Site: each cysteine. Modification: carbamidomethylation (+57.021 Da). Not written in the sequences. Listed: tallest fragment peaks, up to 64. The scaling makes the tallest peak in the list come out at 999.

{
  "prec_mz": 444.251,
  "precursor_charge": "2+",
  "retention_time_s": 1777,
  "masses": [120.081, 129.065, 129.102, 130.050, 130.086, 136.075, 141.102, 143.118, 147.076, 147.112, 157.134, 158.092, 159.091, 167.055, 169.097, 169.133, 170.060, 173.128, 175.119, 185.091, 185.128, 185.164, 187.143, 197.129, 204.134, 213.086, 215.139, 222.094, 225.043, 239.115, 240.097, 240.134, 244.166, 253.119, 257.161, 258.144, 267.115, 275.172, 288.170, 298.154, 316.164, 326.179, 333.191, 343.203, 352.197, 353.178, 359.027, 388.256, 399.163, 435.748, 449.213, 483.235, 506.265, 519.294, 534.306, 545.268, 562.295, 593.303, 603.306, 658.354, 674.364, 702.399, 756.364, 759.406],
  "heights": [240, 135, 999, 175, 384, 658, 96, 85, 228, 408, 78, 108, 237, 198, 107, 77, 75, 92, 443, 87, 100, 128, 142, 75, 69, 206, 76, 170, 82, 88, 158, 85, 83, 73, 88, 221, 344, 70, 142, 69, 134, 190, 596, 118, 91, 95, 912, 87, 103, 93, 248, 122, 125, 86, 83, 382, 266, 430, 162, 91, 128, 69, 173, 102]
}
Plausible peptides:
- KTLPDWK, probability 99%
Calculated monoisotopic mass: 886.4913 Da
Bonds covered: 5 of 6
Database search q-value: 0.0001
From protein: Structural maintenance of chromosomes flexible hinge domain-containing protein 1 (Smchd1, Q6P5D8)
Position in protein: 1783-1789
Species: Mus musculus
Fragment ions: y1+ +K (147.112), y2+ +W (333.191), y4+ +PD (545.268), y5+ +L (658.354), y6+ +T (759.406), y1-H2O+ (129.102), y1-NH3+ (130.086), y2-NH3+ (316.164), immonium W (159.091)

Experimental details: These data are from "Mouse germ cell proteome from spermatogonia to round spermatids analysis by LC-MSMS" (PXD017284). This one is from Mus musculus. Sample conditions: material: male germ cells; fraction: fraction 3. Enzymatic digestion was performed using trypsin. The mass spectrometer used was Q Exactive HF, with HCD as the fragmentation method.